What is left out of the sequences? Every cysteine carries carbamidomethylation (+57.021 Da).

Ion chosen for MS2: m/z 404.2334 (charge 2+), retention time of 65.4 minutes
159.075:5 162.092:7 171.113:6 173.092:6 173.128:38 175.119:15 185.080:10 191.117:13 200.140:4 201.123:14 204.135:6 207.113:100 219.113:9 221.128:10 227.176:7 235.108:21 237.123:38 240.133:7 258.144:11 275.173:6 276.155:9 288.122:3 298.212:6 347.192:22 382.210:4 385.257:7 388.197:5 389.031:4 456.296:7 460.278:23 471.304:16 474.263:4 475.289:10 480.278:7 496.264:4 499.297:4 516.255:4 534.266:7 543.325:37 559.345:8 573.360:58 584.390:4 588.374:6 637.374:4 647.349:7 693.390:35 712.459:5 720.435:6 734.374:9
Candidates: {"SFLLAEK": "99%"}
Precursor mass error: -1.9 ppm
Intensity explained: 39%
Cleavages seen: 5 of 6
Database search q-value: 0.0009
Taxon: Aquifex aeolicus
Order not shown by the fragments: E6-K7
Peaks accounted for:
- a2, 207.113
- b2, 235.108
- y2-H2O, 258.144
- y2, 276.155
- internal-LLA, 298.212
- y3, 347.192
- y4, 460.278
- y5, 573.360
- y6, 720.435

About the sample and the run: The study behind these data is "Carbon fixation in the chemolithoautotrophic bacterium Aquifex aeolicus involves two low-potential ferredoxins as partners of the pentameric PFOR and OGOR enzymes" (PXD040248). Sample organism: Aquifex aeolicus. Sample conditions: strain: VF5; material: cells; medium: SME mineral medium with H2/CO2 and thiosulfate; time: late exponential phase; extract: soluble fraction. The digestion used trypsin. Spectra from Q Exactive, fragmentation method HCD.